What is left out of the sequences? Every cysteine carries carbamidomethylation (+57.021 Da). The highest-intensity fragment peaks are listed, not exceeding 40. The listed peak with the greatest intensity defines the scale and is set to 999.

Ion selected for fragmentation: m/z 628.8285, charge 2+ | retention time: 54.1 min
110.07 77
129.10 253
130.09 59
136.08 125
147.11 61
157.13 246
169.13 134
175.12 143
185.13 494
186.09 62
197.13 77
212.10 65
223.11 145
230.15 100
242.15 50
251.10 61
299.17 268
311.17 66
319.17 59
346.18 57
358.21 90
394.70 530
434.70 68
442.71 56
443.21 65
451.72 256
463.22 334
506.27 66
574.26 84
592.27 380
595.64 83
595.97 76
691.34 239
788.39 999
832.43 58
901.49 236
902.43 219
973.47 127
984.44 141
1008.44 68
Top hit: (ac)-KIANPVEGSSGR
Estimated confidence: 0.90
Modifications: acetylation on the N-terminus
Chemical formula: C52H89N17O19
Mass error: -7.6 ppm
Intensity explained: 72%
Bonds covered: 8 of 11
Protein: Poly(rC)-binding protein 1 (PCBP1, Q15365)
Neutral mass: 1255.642 Da
Ion assignments: internal IA-CO (157.13) | internal PV-CO (169.13) | y1 (175.12) | internal IA (185.13) | internal AN (186.09) | internal PV (197.13) | internal NP (212.10) | internal IAN (299.17) | internal NPV (311.17) | y3 (319.17) | y8 2+ (394.70) | y9-H2O 2+ (442.71) | y9-NH3 2+ (443.21) | y9 2+ (451.72) | y5 (463.22) | y6-H2O (574.26) | y6 (592.27) | y7 (691.34) | y8 (788.39) | y9 (902.43) | y10 (973.47)

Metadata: Organism(s): Homo sapiens. Sample conditions: strain: primary erythroid progenitor (CFU-E) cells; material: whole cell lysate; clinical group: healthy donor; treatment: unstimulated, growth factor deprived; method: label-free LC-MS/MS, Q Exactive. Acquired with HCD fragmentation.